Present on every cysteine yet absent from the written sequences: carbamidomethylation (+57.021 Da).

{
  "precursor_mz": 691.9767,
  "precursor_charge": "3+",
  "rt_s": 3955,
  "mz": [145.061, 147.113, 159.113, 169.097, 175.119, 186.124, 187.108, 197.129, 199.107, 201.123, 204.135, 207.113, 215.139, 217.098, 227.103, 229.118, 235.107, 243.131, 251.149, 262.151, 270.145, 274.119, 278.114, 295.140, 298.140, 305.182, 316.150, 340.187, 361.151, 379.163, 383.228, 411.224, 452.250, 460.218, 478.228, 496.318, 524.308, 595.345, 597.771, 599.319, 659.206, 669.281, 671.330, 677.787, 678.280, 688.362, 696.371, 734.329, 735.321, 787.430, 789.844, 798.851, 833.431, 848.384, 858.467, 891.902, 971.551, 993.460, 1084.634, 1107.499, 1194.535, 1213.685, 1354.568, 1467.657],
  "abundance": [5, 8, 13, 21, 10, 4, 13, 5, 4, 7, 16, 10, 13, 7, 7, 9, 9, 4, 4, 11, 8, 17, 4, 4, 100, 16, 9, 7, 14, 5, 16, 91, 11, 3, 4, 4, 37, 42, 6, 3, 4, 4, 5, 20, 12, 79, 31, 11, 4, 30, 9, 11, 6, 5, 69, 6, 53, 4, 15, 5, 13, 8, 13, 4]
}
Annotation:
147.113 → y1
204.135 → y2
305.182 → y3
452.250 → y4
599.319 → y5
696.371 → y6
833.431 → y7
993.460 → y8
1107.499 → y9
1194.535 → y10
597.771 → y10++
1354.568 → y11
677.787 → y11++
1467.657 → y12
734.329 → y12++
798.851 → y13++
848.384 → y14++
891.902 → y15++
145.061 → b2
379.163 → b4
478.228 → b5
186.124 → y2-H2O
187.108 → y2-NH3
669.281 → y11-NH3++
789.844 → y13-H2O++
274.119 → b3-H2O
361.151 → b4-H2O
460.218 → b5-H2O
298.140 → internal-SVE-H2O
316.150 → internal-SVE
Candidate peptides:
1. GSFSVEICSNCHPFFTGK 99%
Error: -0.1 ppm
Share of listed intensity explained: 38%
Cleavages seen: 16 of 17
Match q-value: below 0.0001
Observed mass: 2072.908 Da
Stretches of unproven order: G1-S2

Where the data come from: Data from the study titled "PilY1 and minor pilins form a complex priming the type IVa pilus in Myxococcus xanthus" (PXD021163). Species sampled: Myxococcus xanthus DK 1622. The study asks how PilY1 and four minor pilins contribute to type IVa pilus extension in Myxococcus xanthus. Label-free proteomics was used on whole-cell extracts of cells grown on CTT agar and on pull-downs of tagged PilY1.3 or PilW3 against tagged GFP controls, to find interaction partners within the pilus machine. Sample details: strain: DK1622 derivative. The proteins had been digested by trypsin. The instrument in this experiment was Q Exactive.